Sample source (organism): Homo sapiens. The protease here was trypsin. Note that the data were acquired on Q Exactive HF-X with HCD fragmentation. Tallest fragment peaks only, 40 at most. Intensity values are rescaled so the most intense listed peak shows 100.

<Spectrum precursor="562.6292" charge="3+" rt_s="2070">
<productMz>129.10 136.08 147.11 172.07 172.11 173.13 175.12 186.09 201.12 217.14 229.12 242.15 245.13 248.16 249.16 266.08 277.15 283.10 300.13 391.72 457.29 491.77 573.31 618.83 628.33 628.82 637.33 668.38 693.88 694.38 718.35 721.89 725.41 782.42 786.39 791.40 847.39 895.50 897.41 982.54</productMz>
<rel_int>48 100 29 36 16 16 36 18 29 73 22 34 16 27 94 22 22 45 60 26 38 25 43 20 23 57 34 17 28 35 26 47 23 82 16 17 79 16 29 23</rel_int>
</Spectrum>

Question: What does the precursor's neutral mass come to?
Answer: Taking the proton mass 1.00728 off the m/z and then multiplying by 3 gives 1684.866 Da.

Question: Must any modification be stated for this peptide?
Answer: No, none.

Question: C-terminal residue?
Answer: Lysine, written K.

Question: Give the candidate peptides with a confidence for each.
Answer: NGQIQYSIGGPNPGRK
Est. probability: 99%
Alternatives: -

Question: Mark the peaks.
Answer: 136.08 [Y immonium]; 782.42 [y8]; 300.13 [b3]; 628.82 [y12-17(2+)]; 129.10 [y1-18]; 283.10 [b3-17]; 573.31 [y11(2+)]; 457.29 [y4]; 172.07 [b2]; 694.38 [y13(2+) isotope]; 242.15 [internal-QI]; 637.33 [y12(2+)]; 201.12 [internal-SI]; 147.11 [y1]; 693.88 [y13(2+)]; 391.72 [y8(2+)]; 491.77 [y10(2+)]; 725.41 [y7]; 628.33 [y12-18(2+)]; 982.54 [y10]; 186.09 [internal-GQ]; 668.38 [y6]; 895.50 [y9]; 173.13 [internal-SI-28]

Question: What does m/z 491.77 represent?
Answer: The ion y10(2+) gives the peak at m/z 491.77; it corresponds to the last 10 residues (SIGGPNPGRK), charge 2+.

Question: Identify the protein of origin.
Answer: NHL repeat-containing protein 2 (NHLRC2, Q8NBF2), residues 254 to 269.

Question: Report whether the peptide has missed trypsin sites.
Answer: The sequence shows 1: after R15.